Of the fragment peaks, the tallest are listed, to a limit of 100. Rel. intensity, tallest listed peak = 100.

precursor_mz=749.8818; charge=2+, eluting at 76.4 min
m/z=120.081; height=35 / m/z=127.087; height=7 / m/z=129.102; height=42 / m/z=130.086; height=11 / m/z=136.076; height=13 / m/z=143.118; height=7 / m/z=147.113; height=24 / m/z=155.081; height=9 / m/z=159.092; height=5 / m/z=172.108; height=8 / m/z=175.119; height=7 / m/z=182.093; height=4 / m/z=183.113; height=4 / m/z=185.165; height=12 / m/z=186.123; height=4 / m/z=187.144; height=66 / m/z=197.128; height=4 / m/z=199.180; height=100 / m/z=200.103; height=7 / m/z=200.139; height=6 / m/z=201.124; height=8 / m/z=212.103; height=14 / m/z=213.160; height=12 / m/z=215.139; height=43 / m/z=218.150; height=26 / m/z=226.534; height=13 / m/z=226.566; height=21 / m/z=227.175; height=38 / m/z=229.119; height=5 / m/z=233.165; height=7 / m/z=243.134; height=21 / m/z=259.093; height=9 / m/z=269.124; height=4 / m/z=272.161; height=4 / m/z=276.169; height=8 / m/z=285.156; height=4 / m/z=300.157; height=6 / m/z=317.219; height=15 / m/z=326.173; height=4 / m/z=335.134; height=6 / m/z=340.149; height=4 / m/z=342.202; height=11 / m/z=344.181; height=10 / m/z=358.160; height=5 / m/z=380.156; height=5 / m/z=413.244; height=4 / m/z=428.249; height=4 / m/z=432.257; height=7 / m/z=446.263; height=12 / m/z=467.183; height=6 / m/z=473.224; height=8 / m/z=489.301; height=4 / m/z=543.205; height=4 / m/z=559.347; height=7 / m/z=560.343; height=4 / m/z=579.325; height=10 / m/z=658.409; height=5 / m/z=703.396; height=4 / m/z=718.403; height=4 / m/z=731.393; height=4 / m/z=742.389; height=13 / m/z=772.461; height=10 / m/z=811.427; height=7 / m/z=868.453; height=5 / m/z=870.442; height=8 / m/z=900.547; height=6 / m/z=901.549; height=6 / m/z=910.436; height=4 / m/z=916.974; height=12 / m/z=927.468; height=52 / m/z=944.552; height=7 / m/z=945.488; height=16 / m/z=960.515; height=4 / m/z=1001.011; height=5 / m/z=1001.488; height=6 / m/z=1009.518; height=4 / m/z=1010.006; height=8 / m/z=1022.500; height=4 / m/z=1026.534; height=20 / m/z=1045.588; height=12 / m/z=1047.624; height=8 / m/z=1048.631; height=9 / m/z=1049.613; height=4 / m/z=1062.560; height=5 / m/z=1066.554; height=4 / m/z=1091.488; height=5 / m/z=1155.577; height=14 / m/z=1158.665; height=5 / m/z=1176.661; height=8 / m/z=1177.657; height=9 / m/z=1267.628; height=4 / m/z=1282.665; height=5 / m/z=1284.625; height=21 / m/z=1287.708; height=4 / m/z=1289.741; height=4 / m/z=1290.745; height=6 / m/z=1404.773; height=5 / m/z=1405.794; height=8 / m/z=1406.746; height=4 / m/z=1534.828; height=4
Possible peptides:
- TLEEVGQYFGVTR (near certain)
PTMs: none
Formula: C67H103N17O22
Calculated mass: 1497.7464 Da
Intensity explained: 33%
Bond coverage: 10 of 12
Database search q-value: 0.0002
Protein's organism: Fervidobacterium pennivorans
Stretches of unproven order: T1-L2, G10-V11
Explained peaks: 120.08 imm(F); 136.08 imm(Y); 175.12 y1; 187.14 a2; 197.13 b2-H2O; 215.14 b2; 276.17 y2; 285.16 VGQ internal; 326.17 b3-H2O; 340.15 EEV-H2O internal; 344.18 b3; 358.16 EEV internal; 432.26 y4; 473.22 b4; 579.33 y5; 742.39 y6; 870.44 y7; 910.44 y8-NH3; 927.47 y8; 1009.52 y9-NH3; 1026.53 y9; 1155.58 y10; 1284.63 y11
Likely co-fragmented peptide: ILEGPNSEDLEFKNVIEVAK [z=3] - 147.11 y1; 218.15 y2; 227.18 b2; 317.22 y3; 446.26 y4; 559.35 y5; 658.41 y6; 772.46 y7; 900.55 y8; 1047.62 y9; 1176.66 y10; 1289.74 y11; 1404.77 y12

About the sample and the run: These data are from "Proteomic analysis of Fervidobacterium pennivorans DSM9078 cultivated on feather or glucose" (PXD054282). Origin (species): Fervidobacterium pennivorans DSM 9078. Sample conditions: strain: DSM 9078; genome: CP003260. Proteins were cut into peptides with trypsin. Measurements were performed with Orbitrap Exploris 480 as the instrument.